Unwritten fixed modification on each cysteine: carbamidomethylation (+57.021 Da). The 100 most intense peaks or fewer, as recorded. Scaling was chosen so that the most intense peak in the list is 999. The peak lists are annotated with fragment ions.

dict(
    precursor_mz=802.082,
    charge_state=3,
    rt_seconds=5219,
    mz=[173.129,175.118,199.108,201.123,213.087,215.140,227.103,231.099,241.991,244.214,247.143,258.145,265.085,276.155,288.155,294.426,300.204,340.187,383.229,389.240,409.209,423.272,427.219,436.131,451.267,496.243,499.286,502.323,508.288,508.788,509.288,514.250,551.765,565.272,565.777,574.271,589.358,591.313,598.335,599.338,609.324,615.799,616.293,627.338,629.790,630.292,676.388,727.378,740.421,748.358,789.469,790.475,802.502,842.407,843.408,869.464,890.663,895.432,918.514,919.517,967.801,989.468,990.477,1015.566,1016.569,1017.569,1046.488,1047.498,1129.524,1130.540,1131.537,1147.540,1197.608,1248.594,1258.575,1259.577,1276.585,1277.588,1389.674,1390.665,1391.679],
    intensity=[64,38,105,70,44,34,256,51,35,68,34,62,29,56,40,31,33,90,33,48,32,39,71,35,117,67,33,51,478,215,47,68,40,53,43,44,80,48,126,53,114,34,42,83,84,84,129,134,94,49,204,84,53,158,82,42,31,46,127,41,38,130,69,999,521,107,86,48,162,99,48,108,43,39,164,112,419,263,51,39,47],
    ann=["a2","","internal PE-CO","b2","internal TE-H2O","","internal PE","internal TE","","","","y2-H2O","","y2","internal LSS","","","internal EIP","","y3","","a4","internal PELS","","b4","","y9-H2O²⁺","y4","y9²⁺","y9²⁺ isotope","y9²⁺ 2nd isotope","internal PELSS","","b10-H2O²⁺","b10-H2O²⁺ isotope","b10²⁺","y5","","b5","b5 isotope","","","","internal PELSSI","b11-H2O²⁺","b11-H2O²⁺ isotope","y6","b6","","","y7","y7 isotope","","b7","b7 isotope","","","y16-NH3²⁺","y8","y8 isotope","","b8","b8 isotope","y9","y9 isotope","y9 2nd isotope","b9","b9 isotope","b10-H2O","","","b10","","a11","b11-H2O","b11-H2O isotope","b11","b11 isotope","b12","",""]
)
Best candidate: SLLHFEDFGTEIPELSSIIEK
ID confidence: secure
Lower-ranked matches: -
Modified residues: none | Calculated monoisotopic mass: 2403.2210 Da | Explained intensity: 84% | Taxon: Entamoeba histolytica | Observed mass: 2403.224 Da

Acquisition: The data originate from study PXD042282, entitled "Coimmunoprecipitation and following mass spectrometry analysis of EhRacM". Sample from Entamoeba histolytica HM-1:IMSS. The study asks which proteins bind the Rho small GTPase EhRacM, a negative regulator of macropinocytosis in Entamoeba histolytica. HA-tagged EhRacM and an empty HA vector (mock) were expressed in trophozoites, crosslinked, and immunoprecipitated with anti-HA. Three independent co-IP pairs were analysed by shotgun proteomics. Digestion of the proteins employed trypsin. Source instrument: Orbitrap Fusion Lumos.